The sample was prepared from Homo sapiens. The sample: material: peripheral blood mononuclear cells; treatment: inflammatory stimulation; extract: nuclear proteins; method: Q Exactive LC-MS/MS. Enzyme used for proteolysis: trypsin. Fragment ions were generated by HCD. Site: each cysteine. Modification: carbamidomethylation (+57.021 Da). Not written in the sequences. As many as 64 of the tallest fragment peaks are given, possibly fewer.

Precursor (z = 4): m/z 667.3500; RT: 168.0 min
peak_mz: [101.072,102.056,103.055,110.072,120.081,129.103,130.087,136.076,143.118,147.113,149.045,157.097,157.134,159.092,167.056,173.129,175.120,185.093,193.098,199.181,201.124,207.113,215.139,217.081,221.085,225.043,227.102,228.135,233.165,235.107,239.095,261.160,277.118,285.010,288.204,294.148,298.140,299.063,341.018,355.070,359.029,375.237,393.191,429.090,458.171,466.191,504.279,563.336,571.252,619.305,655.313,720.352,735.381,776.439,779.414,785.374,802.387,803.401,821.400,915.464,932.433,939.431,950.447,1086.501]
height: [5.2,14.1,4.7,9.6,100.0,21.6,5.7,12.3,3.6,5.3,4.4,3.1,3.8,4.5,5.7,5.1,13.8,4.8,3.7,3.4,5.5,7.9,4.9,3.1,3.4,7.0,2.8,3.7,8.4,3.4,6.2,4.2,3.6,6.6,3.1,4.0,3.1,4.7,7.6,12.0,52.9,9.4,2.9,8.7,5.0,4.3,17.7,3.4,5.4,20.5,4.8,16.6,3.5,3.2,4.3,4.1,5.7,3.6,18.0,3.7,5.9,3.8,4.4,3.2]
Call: EPEQLRKLFIGGLSFETTDESLR selected as M+1
Probability: 90%
Modified residues: none | Elemental formula: C118H189N31O39 | Theoretical neutral mass: 2664.3759 Da | Share of listed intensity explained: 52% | Observed mass: 2665.371 Da (M+1 peak) | Stretches of unproven order: E1-P2, E3-F15
Interpreted peaks: 101.072 is imm. Q, 102.056 is a1, 120.081 is imm. F, 173.129 is int LS-CO, 175.120 is y1, 201.124 is int LS, 207.113 is int SF-CO, 217.081 is int TD, 227.102 is b2, 228.135 is int IGG, 233.165 is int LF-CO, 235.107 is int SF, 261.160 is int LF, 277.118 is int FE, 288.204 is y2, 375.237 is y3, 466.191 is b4-H2O, 504.279 is y4, 619.305 is y5, 720.352 is y6, 735.381 is b6-H2O, 776.439 is b14-NH3 2+, 803.401 is y7-H2O, 821.400 is y7, 932.433 is y8-H2O, 950.447 is y8